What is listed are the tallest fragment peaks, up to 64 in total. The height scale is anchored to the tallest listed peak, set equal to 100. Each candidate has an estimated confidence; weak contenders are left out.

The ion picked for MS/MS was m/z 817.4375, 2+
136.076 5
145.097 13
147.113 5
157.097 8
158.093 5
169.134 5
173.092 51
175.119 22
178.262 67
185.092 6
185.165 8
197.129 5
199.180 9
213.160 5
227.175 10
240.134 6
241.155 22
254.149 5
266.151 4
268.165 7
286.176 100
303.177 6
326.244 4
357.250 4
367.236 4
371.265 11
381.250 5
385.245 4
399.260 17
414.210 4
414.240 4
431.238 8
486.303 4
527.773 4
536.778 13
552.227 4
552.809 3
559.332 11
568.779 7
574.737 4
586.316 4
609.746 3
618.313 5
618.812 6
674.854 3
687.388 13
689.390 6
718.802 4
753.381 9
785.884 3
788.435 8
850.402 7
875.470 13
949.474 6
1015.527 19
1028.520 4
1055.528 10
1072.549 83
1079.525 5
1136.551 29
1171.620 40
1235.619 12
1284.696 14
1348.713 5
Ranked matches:
1. TAILVGGM[+15.9949]STQKQQR (99%)
Error: -0.8 ppm
Cleavages seen: 12 of 14
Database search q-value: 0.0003
Protein: ATP-dependent RNA helicase DDX24 (DDX24, Q9GZR7)
Residues: 418-432
Organism: Homo sapiens
Neutral mass: 1632.860 Da
Assigned peaks: 145.097 is a2, 157.097 is int. VG, 158.093 is y1-NH3, 173.092 is b2, 175.119 is y1, 185.165 is int. LV-CO, 199.180 is int. IL-CO, 213.160 is int. LV, 227.175 is int. IL, 268.165 is b3-H2O, 286.176 is b3, 303.177 is y2, 326.244 is int. ILV, 371.265 is a4, 381.250 is b4-H2O, 399.260 is b4, 414.210 is y3-NH3, 431.238 is y3, 536.778 is y10-CH4SO++, 559.332 is y4, 568.779 is y10++, 586.316 is y11-CH4SO++, 618.313 is y11++, 618.812 is y11++ isotope, 674.854 is y12++, 687.388 is y5, 788.435 is y6, 875.470 is y7, 1015.527 is y9-CH4SO, 1072.549 is y10-CH4SO, 1079.525 is y9, 1136.551 is y10, 1171.620 is y11-CH4SO, 1235.619 is y11, 1284.696 is y12-CH4SO, 1348.713 is y12

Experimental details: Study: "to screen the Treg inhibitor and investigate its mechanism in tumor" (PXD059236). Material from Homo sapiens was analysed. Sample conditions: strain: HEK293T expressing RUNX1-Clu-Myc; genotype: overexpression of RUNX1-Clu-Myc; treatment: MG132 then Lanatoside C; dose: MG132 5 µM; time: MG132 1 h, then Lanatoside C 6 h. Digested with trypsin. Data were collected with HCD fragmentation on Orbitrap Fusion Lumos.